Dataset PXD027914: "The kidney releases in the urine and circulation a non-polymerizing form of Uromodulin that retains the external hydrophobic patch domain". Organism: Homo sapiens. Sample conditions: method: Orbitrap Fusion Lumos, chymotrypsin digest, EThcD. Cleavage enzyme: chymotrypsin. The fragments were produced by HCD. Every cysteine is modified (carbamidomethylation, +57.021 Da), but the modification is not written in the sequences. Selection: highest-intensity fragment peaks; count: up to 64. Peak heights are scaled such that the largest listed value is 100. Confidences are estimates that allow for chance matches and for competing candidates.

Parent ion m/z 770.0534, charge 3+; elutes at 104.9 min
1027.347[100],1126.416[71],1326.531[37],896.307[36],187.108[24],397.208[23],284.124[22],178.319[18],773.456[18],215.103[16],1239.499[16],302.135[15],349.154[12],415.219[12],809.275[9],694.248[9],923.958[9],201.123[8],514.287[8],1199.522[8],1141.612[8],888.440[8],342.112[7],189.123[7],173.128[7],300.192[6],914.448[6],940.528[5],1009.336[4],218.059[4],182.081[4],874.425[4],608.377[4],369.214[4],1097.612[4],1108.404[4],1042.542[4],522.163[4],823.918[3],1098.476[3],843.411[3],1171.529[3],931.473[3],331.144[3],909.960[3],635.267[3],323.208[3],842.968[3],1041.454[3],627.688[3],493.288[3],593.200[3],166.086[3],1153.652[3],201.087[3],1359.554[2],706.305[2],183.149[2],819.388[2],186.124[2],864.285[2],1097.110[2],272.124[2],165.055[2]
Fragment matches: 189.123 is y2 +GL, 349.154 is y3 +C, 843.411 is b7, 914.448 is b8 +A, 1042.542 is b9 +K, 1141.612 is b10 +V, 823.918 is b15^2, 888.440 is b16^2 +E, 923.958 is b17^2 +A, 331.144 is y3-18
Candidates:
  DWNARVTAKVPSSYAEALCGL - 90%
Modified residues: only the fixed ones
Backbone bonds with an ion: 9 of 20
Organism: Homo sapiens